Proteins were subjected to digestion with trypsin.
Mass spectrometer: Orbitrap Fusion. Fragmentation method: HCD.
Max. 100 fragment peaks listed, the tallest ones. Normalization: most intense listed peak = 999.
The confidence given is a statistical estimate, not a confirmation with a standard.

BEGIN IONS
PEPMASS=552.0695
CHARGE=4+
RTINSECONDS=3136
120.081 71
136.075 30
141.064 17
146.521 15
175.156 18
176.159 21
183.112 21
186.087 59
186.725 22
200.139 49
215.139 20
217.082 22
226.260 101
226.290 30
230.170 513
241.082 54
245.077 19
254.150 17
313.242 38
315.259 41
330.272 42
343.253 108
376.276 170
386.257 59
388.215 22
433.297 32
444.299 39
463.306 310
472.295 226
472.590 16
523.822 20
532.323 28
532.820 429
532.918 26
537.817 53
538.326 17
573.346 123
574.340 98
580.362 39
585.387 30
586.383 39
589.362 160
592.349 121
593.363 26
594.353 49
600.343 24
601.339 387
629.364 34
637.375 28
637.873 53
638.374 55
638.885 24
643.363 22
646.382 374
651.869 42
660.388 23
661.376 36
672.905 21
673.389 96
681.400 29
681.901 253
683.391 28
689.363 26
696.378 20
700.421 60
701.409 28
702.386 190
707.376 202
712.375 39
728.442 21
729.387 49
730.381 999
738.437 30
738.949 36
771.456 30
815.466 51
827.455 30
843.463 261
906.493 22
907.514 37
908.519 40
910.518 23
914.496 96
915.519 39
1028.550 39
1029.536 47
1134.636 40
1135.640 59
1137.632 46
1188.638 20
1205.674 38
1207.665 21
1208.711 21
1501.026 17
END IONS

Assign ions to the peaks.
* 376.276 = y1 +K[+229.1629]
* 463.306 = y2 +S
* 592.349 = y3 +E
* 707.376 = y4 +D
* 532.820 = y5++ +K[+229.1629]
* 589.362 = y6++ +L
* 646.382 = y7++ +N
* 681.901 = y8++ +A
* 738.437 = y9++ +L
* 343.253 = b1 +[+229.1629]-L
* 472.295 = b2 +E
* 601.339 = b3 +E
* 730.381 = b4 +E
* 843.463 = b5 +L
* 914.496 = b6 +A
* 1028.550 = b7 +N
* 574.340 = y3-H2O
* 689.363 = y4-H2O
* 580.362 = y6-H2O++
* 637.375 = y7-H2O++
* 637.873 = y7-NH3++
* 673.389 = y8-NH3++
* 712.375 = b4-H2O
* 906.493 = b12-H2O++
* 315.259 = a1
* 444.299 = a2
* 573.346 = a3
* 702.386 = a4
* 815.466 = a5
* 186.087 = internal AN
* 217.082 = internal ES
* 245.077 = internal DE
* 585.387 = internal NLK[+229.1629]
* 700.421 = internal NLK[+229.1629]D
* 230.170 = cleaved tag
* 638.374 = y7-NH3++ 13C

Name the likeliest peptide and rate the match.
[+229.1629]-LEEELANLK[+229.1629]DESK[+229.1629]
Estimated confidence: 99%

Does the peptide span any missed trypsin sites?
The sequence shows 1: after K9.

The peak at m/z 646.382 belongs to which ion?
At m/z 646.382 the ion is y7++, which denotes the last 7 residues (NLKDESK), charge 2+.

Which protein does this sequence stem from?
Golgin subfamily B member 1 (GOLGB1, Q14789), residues 1012 to 1024.